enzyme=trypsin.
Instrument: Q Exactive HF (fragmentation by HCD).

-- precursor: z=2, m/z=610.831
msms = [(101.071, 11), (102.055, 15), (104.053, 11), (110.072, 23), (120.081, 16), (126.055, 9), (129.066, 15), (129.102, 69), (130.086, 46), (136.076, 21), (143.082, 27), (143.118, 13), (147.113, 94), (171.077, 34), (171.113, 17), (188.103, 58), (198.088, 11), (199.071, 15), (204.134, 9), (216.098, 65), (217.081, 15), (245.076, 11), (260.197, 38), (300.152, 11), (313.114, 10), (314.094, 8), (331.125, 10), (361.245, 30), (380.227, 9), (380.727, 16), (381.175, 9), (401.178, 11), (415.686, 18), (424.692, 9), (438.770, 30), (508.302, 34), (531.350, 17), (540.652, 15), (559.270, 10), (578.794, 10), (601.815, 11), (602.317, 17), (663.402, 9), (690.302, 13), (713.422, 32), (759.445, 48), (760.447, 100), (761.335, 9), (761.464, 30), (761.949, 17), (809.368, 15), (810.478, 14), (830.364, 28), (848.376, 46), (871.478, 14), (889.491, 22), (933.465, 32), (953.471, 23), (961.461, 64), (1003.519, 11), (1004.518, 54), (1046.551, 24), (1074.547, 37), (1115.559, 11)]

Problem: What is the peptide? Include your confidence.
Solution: RAAEMMASLLK - confident, 99%

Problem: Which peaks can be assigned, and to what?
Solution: 147.113 = y1 +K, 260.197 = y2 +L, 531.350 = y5 +ASL, 559.270 = b5, 690.302 = b6 +M, 381.175 = b7^2 +A, 848.376 = b8 +S, 424.692 = b8^2, 961.461 = b9 +L, 1074.547 = b10 +L, 129.102 = y1-H2O, 130.086 = y1-NH3, 830.364 = b8-H2O, 415.686 = b8-H2O^2, 933.465 = a9, 1046.551 = a10, 602.317 = precursor-NH3^2, 102.055 = immonium E, 104.053 = immonium M
Looks chimeric with: NTDEPMGITLK [z=2] - 216.098 = b2, 331.125 = b3, 361.245 = y3, 759.445 = y7, 1003.519 = y9